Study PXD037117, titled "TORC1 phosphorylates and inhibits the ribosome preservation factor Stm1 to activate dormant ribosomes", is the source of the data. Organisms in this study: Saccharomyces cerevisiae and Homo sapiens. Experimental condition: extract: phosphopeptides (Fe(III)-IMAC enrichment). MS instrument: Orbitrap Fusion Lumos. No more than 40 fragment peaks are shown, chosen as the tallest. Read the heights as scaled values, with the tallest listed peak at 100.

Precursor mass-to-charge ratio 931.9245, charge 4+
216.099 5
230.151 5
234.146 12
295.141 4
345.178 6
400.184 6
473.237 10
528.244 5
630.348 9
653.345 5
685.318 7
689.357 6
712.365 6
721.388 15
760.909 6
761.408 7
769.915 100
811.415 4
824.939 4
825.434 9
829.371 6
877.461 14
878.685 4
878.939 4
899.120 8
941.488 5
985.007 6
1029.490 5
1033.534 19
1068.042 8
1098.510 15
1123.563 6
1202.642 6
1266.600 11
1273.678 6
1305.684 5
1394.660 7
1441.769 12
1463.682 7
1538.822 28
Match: TKDQPDGSSLS[+79.9663]PAQS[+79.9663]PSQSQPPAASSLREPGLESK - very likely
PTMs: phosphorylation on S11 and phosphorylation on S15
Chemical formula: C148H244N44O64P2
Calculated mass: 3723.6666 Da
Mass error: +0.6 ppm
Backbone bonds with an ion: 16 of 34
Peak assignments:
216.099 5 SQ internal
230.151 5 b(2)+
234.146 12 y(2)+
295.141 4 ?
345.178 6 b(3)+
400.184 6 PSQS internal
473.237 10 b(4)+
528.244 5 PSQSQ internal
630.348 9 y(6)+
653.345 5 ?
685.318 7 b(6)+
689.357 6 y(20)+++
712.365 6 ?
721.388 15 y(14)++
760.909 6 y(15)-H2O++
761.408 7 y(15)-NH3++
769.915 100 y(15)++
811.415 4 ?
824.939 4 y(16)-H2O++
825.434 9 y(16)-NH3++
829.371 6 b(8)+
877.461 14 y(17)++
878.685 4 ?
878.939 4 ?
899.120 8 ?
941.488 5 y(18)++
985.007 6 y(19)++
1029.490 5 b(10)+
1033.534 19 y(20)++
1068.042 8 y(21)-H3PO4++
1098.510 15 b(11)-H3PO4+
1123.563 6 ?
1202.642 6 y(11)+
1266.600 11 b(13)-H3PO4+
1273.678 6 y(12)+
1305.684 5 ?
1394.660 7 b(14)-H3PO4+
1441.769 12 y(14)+
1463.682 7 ?
1538.822 28 y(15)+